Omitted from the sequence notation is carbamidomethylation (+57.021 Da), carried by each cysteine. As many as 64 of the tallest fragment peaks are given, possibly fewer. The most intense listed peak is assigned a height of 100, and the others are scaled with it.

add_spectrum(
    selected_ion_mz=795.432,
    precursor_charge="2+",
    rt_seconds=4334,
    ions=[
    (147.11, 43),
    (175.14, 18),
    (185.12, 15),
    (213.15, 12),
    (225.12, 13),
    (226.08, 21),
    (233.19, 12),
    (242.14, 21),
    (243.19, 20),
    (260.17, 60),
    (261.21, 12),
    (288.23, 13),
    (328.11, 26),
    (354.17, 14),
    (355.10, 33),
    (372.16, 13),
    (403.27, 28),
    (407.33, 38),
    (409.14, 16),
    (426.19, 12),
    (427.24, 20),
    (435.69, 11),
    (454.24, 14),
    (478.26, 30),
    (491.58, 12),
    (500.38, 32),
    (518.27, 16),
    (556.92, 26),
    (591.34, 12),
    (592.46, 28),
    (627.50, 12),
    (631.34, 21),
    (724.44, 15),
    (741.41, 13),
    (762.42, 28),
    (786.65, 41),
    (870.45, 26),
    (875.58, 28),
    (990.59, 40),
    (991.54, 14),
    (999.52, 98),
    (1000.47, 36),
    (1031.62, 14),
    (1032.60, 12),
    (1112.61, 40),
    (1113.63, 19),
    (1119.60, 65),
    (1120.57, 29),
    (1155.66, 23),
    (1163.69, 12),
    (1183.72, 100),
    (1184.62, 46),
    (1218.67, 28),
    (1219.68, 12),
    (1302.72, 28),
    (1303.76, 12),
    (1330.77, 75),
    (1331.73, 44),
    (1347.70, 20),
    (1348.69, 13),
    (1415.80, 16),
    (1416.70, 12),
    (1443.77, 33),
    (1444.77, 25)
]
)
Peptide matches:
1) [+27.9949]-RIESLNEEIAFLK, probability 55%
2) anything else, probability 45%
Labelled peaks:
147.11  y1
185.12  b1
242.14  y2-H2O
260.17  y2
407.33  y3
427.24  b3
478.26  y4
500.38  b8++
556.92  b9++
591.34  y5
592.46  b10++
627.50  b5
724.44  b6-NH3
741.41  b6
786.65  prec-H2O++
870.45  b7
999.52  b8
1000.47  b8 13C
1112.61  b9
1113.63  b9 13C
1155.66  a10
1163.69  y10
1183.72  b10
1184.62  b10 13C
1302.72  a11
1330.77  b11
1331.73  b11 13C
1415.80  a12
1443.77  b12
1444.77  b12 13C

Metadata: Source species: Homo sapiens. The sample: material: skeletal muscle biopsy; clinical group: healthy (no neuromuscular disorder); extract: whole tissue protein lysate, tryptic digest. Protease used: trypsin. The spectra come from Orbitrap Fusion Lumos, and fragmentation was by HCD. Low-resolution MS/MS; allow 0.5 m/z on fragment masses.